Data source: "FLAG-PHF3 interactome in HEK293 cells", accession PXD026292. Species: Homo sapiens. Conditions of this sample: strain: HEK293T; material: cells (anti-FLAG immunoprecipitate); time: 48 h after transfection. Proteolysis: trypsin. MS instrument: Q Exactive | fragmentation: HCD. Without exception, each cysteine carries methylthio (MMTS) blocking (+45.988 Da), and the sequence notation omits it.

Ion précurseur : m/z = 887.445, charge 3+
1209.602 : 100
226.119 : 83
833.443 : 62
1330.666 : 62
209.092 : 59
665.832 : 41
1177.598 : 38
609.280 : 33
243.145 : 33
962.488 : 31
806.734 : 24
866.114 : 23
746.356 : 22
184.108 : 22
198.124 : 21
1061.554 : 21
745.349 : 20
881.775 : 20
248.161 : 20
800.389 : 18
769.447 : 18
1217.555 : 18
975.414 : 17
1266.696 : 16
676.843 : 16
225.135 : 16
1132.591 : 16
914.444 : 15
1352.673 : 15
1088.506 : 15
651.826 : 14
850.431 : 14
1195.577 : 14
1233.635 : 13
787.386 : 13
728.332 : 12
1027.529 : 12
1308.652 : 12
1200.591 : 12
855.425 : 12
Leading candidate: unassigned
Precursor neutral mass: 2659.313 Da